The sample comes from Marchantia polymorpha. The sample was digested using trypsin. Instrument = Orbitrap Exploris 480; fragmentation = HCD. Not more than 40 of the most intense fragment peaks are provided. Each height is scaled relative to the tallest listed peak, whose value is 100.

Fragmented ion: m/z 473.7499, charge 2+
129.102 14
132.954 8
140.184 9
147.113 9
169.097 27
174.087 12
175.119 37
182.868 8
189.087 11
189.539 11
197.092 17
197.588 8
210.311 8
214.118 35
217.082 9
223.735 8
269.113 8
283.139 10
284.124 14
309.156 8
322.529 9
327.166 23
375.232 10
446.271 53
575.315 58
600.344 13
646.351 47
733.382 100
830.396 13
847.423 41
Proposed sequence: VNSAEATVR, probability 99%
Mods: none; Chemical formula: C38H67N13O15; Theoretical neutral mass: 945.4880 Da; Precursor mass error: -2.9 ppm; Bond coverage: 7 of 8; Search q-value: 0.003; Precursor neutral mass: 945.485 Da; Peptide ends: one end was not made by the enzyme; Order not fixed by the main ion series: T7-V8
Fragment assignments:
175.12: y1
197.09: b2-NH3
214.12: b2
283.14: b3-H2O
284.12: b3-NH3
375.23: y3
446.27: y4
575.32: y5
646.35: y6
733.38: y7
830.40: y8-NH3
847.42: y8